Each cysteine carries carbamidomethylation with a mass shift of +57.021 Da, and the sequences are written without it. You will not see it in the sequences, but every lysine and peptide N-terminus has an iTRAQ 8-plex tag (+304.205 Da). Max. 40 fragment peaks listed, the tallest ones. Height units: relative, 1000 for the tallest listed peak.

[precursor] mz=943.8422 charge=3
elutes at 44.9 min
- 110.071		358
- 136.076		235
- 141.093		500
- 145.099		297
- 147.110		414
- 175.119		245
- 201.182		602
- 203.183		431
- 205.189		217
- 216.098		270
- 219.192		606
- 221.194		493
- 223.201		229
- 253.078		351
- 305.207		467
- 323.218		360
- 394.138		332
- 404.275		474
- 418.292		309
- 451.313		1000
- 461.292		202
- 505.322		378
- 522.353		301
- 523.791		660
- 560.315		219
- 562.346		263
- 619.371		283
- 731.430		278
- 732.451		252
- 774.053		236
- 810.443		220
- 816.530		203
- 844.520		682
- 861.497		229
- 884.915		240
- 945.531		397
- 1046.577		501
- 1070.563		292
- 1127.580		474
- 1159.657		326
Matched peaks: 451.313: y1 | 522.353: y2 | 810.443: y4 | 1070.563: y6 | 1127.580: y7 | 619.371: b3 | 732.451: b4 | 861.497: b5 | 1046.577: b7 | 1159.657: b8 | 505.322: y2-NH3 | 136.076: Y immonium
Likeliest peptide: SVQLENALSQSQLGPYCQAK [99%]
Precursor error: +3.4 ppm; Share of listed intensity explained: 30%; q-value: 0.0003; Taxon: Penaeus vannamei; Measured neutral mass: 2828.505 Da; Order not shown by the fragments: S1-Q3, N6-A7, S9-L13, P15-Y16, C17-Q18

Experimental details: Sample organism: Penaeus vannamei. Experimental condition: material: hepatopancreas; treatment: white spot syndrome virus infection; time: 12 h post infection. Protease: trypsin. The experiment used Q Exactive HF as its mass spectrometer.